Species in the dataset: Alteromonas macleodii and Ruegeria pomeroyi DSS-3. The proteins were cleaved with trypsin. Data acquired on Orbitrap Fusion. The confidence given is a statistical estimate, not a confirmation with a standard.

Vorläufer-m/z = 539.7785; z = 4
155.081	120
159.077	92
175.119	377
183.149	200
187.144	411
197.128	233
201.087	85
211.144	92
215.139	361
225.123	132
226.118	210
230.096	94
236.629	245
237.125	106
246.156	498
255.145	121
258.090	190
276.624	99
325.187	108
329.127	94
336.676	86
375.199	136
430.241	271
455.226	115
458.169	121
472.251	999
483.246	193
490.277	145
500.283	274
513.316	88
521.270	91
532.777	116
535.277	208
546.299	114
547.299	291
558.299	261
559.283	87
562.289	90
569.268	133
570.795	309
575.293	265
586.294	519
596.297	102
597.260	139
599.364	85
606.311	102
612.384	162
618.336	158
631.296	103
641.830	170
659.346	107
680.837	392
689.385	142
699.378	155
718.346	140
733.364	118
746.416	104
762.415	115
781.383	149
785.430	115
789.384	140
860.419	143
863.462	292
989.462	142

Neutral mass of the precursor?
2155.085 Da; that is (m/z − 1.00728) times 4.

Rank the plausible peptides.
KRVEVPC(cam)AEAYGPLNPEAR, probability 99%

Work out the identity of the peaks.
175.119,y1
236.629,y4++
246.156,y2
325.187,PLN internal
329.127,PC(cam)A internal
375.199,y3
455.226,y4-NH3
458.169,PC(cam)AE internal
472.251,y4
513.316,b4
535.277,b9++
562.289,b15+++
569.268,y5-NH3
570.795,b10++
586.294,y5
612.384,b5
680.837,b12++
699.378,y6

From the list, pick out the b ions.
b4, b5, b9, b10, b12 and b15.

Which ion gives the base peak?
That peak, m/z 472.251, is y4: the last 4 residues (PEAR), charge 1+.

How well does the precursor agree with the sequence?
Theory gives m/z 539.7784; the error is then +0.2 ppm.

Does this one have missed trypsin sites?
2, namely after K1 and R2.